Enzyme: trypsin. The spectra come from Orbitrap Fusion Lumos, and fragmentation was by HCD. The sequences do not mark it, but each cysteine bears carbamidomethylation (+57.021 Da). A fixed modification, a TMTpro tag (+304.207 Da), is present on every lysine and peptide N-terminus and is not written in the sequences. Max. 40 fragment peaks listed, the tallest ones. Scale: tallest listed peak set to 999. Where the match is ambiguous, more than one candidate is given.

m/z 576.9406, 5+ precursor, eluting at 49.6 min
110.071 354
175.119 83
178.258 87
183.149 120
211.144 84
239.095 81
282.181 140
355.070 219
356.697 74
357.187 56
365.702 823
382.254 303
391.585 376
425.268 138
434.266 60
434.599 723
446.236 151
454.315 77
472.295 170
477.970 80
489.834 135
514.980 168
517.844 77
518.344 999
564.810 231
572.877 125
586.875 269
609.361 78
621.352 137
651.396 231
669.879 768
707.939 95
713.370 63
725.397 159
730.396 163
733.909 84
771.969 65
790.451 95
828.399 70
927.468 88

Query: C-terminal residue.
R, arginine.

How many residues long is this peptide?
The peptide is 21 residues long.

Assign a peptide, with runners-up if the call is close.
KVAAGHELQPLAIVDQRPSSR
ID confidence: almost certain

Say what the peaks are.
* 175.12 = y_1
* 446.24 = y_4
* 730.40 = y_6
* 365.70 = y_6++
* 564.81 = y_10++
* 621.35 = y_11++
* 669.88 = y_12++
* 733.91 = y_13++
* 790.45 = y_14++
* 454.32 = b_3++
* 489.83 = b_4++
* 518.34 = b_5++
* 586.88 = b_6++
* 391.59 = b_6+++
* 651.40 = b_7++
* 434.60 = b_7+++
* 707.94 = b_8++
* 472.30 = b_8+++
* 771.97 = b_9++
* 514.98 = b_9+++
* 713.37 = y_6-NH3
* 356.70 = y_6-H2O++
* 357.19 = y_6-NH3++
* 828.40 = y_7-NH3
* 927.47 = y_8-NH3
* 725.40 = y_13-NH3++
* 183.15 = PL-CO internal
* 211.14 = PL internal
* 282.18 = PLA internal
* 609.36 = PLAIVD internal
* 110.07 = imm H

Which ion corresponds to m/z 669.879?
You are looking at y_12++ at m/z 669.879, which corresponds to the last 12 residues (PLAIVDQRPSSR), charge 2+.

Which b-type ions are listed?
b3, b4, b5, b6, b7, b8 and b9.

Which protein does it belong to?
Gap junction alpha-1 protein (Gja1, P23242), residues 346 to 366.